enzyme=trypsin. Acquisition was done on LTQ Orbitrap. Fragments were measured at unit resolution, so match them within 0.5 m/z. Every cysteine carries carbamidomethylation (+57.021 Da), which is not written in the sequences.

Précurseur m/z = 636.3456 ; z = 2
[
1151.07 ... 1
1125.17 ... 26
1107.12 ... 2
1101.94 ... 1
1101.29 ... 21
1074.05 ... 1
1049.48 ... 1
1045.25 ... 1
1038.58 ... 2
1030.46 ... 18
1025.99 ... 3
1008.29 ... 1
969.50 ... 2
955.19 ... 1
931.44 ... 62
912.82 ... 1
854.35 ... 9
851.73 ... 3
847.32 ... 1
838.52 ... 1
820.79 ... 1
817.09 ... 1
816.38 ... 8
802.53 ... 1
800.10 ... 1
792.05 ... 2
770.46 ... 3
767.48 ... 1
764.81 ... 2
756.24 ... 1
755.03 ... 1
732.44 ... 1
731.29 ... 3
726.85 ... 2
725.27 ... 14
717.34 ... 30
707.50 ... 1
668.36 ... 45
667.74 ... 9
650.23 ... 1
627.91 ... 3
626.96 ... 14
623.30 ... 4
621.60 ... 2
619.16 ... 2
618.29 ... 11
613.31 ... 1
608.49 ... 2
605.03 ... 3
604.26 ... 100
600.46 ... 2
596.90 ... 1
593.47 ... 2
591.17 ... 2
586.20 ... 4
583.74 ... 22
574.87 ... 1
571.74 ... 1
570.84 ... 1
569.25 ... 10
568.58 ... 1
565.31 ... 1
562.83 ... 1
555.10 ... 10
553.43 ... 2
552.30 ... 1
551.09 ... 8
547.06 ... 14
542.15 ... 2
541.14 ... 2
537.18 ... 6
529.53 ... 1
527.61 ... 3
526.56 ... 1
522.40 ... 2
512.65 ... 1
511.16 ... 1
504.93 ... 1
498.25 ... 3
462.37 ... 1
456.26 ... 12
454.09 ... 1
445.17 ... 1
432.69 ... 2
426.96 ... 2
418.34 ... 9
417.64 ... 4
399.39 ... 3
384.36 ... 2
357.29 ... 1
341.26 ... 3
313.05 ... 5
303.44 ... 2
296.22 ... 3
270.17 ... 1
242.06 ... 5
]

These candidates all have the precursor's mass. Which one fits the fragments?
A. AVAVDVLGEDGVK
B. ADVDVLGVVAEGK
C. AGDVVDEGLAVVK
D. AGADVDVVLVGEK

The answer is AVAVDVLGEDGVK, option A. Series b and y, matched ions: 20 for A, 3 for B, 4 for C and 6 for D.

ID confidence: firm, 99%
Fragment annotation:
  604.26 y6
  931.44 y9
  668.36 b7
  717.34 y7
  1030.46 y10
  547.06 y5
  725.27 b8
  456.26 b5
  555.10 b6
  854.35 b9
  418.34 y4
  551.09 y11^2+
  816.38 y8
  537.18 b6-18
  242.06 b3
  586.20 y6-18
  341.26 b4
  969.50 b10